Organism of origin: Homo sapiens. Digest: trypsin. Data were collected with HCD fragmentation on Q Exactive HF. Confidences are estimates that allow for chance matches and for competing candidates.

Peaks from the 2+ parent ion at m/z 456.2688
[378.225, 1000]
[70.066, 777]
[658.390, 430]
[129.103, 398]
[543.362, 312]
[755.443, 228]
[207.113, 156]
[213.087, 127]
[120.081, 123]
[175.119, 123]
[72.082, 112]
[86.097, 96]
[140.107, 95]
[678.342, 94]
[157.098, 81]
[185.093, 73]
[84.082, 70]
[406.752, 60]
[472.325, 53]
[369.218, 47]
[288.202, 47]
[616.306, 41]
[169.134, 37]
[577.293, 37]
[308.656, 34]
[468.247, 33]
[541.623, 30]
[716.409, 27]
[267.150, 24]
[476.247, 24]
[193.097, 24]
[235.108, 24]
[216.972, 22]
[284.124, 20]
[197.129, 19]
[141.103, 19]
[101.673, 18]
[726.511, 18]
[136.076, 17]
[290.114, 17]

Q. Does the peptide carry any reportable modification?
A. Yes, it bears propionylation on K6.

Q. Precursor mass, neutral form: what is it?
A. Neutral mass = 2 × (m/z − 1.00728) = 910.523 Da.

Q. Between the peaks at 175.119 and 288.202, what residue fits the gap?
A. The step is 113.083; leucine or isoleucine (L/I) has residue mass 113.084 and matches it.

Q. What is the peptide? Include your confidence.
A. GVPDAK[Propionyl]IR
Assignment confidence: 0.90

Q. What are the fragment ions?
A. 70.066 = imm(P), 72.082 = imm(V), 86.097 = imm(L/I), 129.103 = a2, 157.098 = b2, 169.134 = int. VP-CO, 175.119 = y1, 185.093 = int. PD-CO, 197.129 = int. VP, 213.087 = int. PD, 284.124 = int. PDA, 288.202 = y2, 369.218 = b7++, 378.225 = y6++, 468.247 = int. PDAK[Propionyl], 472.325 = y3, 543.362 = y4, 658.390 = y5, 755.443 = y6